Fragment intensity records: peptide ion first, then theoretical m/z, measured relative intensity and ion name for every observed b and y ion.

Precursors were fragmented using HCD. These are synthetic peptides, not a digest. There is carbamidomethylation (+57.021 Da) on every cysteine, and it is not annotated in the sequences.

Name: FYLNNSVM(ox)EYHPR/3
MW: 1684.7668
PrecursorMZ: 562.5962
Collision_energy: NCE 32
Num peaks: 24
175.119 10 y1
205.119 2 y3++
272.172 100 y2
286.651 2 y4++
311.139 57 b2
409.231 43 y3
424.223 4 b3
424.690 13 y6++
474.224 9 y7++
517.740 10 y8++
538.266 2 b4
572.294 28 y4
574.761 17 y9++
631.783 27 y10++
652.309 2 b5
688.325 25 y11++
701.337 30 y5
739.341 2 b6
769.856 4 y12++
848.372 41 y6
947.440 14 y7
1034.472 14 y8
1148.515 8 y9
1262.558 3 y10

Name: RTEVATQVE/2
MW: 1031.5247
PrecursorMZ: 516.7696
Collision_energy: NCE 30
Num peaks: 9
148.060 35 y1
247.129 30 y2
329.680 11 b6++
387.199 3 b3
486.267 12 b4
557.304 33 b5
658.352 16 b6
786.410 100 b7
885.479 19 b8

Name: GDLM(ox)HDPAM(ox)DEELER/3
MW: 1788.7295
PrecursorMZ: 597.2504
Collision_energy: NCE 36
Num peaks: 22
173.056 8 b2
175.119 41 y1
286.140 11 b3
304.162 18 y2
343.134 7 b6++
391.661 7 b7++
417.246 41 y3
427.179 11 b8++
433.175 4 b4
469.200 5 y7++
546.288 68 y4
553.245 7 y9++
570.234 7 b5
675.331 62 y5
685.261 56 b6
782.314 4 b7
790.358 100 y6
853.351 35 b8
937.393 22 y7
1000.386 3 b9
1008.430 8 y8
1105.483 11 y9

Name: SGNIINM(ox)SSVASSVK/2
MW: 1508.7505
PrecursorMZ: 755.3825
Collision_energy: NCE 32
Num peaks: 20
145.061 8 b2
147.113 7 y1
246.181 4 y2
259.104 100 b3
333.213 9 y3
372.188 55 b4
420.245 18 y4
485.272 8 b5
491.282 22 y5
513.250 4 y10++
569.792 2 y11++
590.351 8 y6
599.315 1 b6
626.334 1 y12++
677.383 12 y7
764.415 25 y8
911.450 15 y9
1025.493 62 y10
1138.577 38 y11
1251.661 3 y12